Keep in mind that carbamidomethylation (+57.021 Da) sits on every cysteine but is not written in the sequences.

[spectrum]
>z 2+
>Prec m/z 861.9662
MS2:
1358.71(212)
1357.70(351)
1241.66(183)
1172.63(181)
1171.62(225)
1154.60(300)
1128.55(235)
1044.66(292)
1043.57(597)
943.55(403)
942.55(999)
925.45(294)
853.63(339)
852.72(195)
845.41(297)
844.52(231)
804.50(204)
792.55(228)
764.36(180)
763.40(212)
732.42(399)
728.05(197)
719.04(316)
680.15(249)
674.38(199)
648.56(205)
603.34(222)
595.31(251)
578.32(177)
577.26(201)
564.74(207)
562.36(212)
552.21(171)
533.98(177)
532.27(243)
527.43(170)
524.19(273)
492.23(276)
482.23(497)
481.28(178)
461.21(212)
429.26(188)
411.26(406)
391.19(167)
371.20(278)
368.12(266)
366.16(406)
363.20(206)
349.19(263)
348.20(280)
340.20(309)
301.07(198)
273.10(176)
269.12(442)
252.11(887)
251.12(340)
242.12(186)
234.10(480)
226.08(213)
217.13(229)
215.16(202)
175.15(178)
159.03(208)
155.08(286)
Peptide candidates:
1. DK[Label:13C(6)15N(2)]NWQTPLHIAAANK[Label:13C(6)15N(2)] - almost certain
Modified residues: a heavy SILAC label on K2 and a heavy SILAC label on K15
Molecular formula: C64[13C]12H119N19[15N]4O22
Calculated monoisotopic mass: 1721.9184 Da
Share of listed intensity explained: 61%
Precursor neutral mass: 1721.918 Da
Stretches of unproven order: none
Labelled peaks:
- 155.08: y_1
- 269.12: y_2
- 340.20: y_3
- 411.26: y_4
- 482.23: y_5
- 595.31: y_6
- 732.42: y_7
- 845.41: y_8
- 942.55: y_9
- 1043.57: y_10
- 1171.62: y_11
- 1357.70: y_12
- 804.50: y_14 2+
- 252.11: b_2
- 366.16: b_3
- 552.21: b_4
- 680.15: b_5
- 1128.55: b_9
- 564.74: b_9 2+
- 1241.66: b_10
- 251.12: y_2-H2O
- 1154.60: y_11-NH3
- 234.10: b_2-H2O
- 348.20: b_3-H2O
- 763.40: b_6-H2O
- 524.19: a_4
- 577.26: y_6-H2O or y_11-H2O 2+
- 159.03: W immonium
- 943.55: y_9 13C
- 1044.66: y_10 13C
- 1172.63: y_11 13C
- 1358.71: y_12 13C

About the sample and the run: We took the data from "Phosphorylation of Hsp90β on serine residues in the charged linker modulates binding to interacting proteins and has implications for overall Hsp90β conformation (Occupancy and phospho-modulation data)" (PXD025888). Material from Homo sapiens was analysed. Analysis was carried out on Orbitrap Fusion. The fragment scans are low resolution (about ±0.5 m/z).